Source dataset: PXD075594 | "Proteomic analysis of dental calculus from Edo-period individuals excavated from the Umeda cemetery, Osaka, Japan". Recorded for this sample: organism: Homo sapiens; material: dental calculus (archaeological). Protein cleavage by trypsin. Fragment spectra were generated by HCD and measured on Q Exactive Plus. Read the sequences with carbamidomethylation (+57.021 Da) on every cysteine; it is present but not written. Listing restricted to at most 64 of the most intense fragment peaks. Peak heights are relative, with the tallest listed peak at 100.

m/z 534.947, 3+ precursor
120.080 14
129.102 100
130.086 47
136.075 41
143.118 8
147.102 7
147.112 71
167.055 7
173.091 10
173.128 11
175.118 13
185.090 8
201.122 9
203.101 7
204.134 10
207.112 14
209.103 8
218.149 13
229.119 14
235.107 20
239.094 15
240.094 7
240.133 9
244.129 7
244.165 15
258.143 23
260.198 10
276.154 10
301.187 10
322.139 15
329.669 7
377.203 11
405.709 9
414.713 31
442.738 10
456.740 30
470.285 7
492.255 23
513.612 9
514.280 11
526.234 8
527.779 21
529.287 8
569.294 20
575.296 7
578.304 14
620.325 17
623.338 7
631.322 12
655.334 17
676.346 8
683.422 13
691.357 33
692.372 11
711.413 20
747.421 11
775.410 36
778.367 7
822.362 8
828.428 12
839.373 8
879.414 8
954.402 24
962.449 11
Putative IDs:
1. RGLM[Oxidation]TTVHAATATQ[Deamidated]K - 99%
Chemical formula: C66H115N21O23S | Calculated mass: 1601.8195 Da | Neutral mass: 1601.819 Da | Stretches of unproven order: R1-T5
Peak labels: 129.10 y1-H2O, 130.09 y1-NH3, 147.11 y1, 173.09 int(AT), 173.13 int(TV-CO), 185.09 int(TT-H2O), 201.12 int(TV), 203.10 int(TT), 209.10 int(HA), 229.12 b4-NH3++, 244.13 int(AAT), 258.14 y2-H2O, 276.15 y2, 329.67 b6-H2O++, 377.20 y3, 405.71 y8-H2O++, 414.71 y8++, 456.74 b8++, 492.26 b9++, 513.61 prec-CH4SO+++, 527.78 b10++, 569.29 b11-H2O++, 575.30 b5, 578.30 b11++, 620.33 y6, 655.33 b13-H2O++, 676.35 b6, 691.36 y7, 711.41 b7-CH4SO, 747.42 a7, 775.41 b7, 828.43 y8